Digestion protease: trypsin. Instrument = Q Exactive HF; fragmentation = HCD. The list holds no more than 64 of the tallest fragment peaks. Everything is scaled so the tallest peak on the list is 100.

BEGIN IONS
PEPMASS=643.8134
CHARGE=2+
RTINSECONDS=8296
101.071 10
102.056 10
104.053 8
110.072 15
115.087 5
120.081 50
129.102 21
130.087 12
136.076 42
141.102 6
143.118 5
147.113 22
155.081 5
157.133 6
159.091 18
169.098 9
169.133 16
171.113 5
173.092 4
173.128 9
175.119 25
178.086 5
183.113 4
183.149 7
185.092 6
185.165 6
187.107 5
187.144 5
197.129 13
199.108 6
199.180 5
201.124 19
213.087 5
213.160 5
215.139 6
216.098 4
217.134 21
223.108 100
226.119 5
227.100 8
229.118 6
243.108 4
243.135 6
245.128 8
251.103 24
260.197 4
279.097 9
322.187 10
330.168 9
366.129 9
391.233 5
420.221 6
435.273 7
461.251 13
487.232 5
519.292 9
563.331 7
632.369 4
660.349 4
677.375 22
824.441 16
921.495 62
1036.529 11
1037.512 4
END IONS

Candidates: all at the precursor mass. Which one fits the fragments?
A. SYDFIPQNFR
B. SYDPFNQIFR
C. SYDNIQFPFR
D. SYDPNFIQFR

B, peptide SYDPFNQIFR. Matched b and y fragment ions: 7 for A, 11 for B, 7 for C and 9 for D.

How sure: 0.99
Peaks accounted for: immonium Q at 101.071; immonium F at 120.081; immonium Y at 136.076; y1 at 175.119; internal DP-CO at 185.092; internal DP at 213.087; internal PF-CO at 217.134; a2 at 223.108; internal NQ at 243.108; internal PF at 245.128; b2 at 251.103; internal YD at 279.097; y2 at 322.187; b3 at 366.129; y3 at 435.273; y7 2+ at 461.251; internal PFNQ at 487.232; y4 at 563.331; y5-NH3 at 660.349; y5 at 677.375; y6 at 824.441; y7 at 921.495; y8 at 1036.529